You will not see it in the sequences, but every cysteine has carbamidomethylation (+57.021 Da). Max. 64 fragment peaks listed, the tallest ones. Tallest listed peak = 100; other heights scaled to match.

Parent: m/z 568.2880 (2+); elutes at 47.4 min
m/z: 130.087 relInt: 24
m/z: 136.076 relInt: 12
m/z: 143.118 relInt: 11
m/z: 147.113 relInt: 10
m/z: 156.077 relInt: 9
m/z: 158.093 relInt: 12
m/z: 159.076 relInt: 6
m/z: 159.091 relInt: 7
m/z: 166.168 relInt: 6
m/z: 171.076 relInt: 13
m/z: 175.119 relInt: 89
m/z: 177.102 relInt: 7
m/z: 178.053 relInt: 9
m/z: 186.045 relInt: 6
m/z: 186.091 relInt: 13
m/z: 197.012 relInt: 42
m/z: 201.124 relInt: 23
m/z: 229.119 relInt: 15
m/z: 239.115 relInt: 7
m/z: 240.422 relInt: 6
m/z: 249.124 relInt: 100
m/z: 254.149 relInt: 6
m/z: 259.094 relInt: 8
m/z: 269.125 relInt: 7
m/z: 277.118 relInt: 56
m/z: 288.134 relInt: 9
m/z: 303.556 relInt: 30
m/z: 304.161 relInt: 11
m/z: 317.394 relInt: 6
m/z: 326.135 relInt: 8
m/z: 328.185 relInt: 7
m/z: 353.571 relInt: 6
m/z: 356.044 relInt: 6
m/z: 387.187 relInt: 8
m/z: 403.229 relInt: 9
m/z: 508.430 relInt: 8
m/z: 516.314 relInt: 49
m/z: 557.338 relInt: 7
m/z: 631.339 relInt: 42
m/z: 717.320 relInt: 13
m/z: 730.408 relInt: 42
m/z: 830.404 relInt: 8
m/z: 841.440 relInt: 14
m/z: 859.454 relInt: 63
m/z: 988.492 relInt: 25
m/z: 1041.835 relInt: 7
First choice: FEEVDLVER
Probability: 0.99
Modifications: none
Formula: C50H78N12O18
Precursor mass error: +5.1 ppm
Bond coverage: 8 of 8
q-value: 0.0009
Species: Equus caballus
Order not shown by the fragments: none
Ions assigned: 175.119 (y1) | 304.161 (y2) | 403.229 (y3) | 516.314 (y4) | 631.339 (y5) | 730.408 (y6) | 859.454 (y7) | 988.492 (y8) | 277.118 (b2) | 158.093 (y1-NH3) | 841.440 (y7-H2O) | 249.124 (a2) | 201.124 (internal EV-CO) | 229.119 (internal EV) | 259.094 (internal EE) | 328.185 (internal VDL)

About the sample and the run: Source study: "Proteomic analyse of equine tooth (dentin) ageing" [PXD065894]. The sample analysed here came from Equus caballus. Experimental condition: material: dentin. The sample was digested using trypsin. Measured on Q Exactive HF.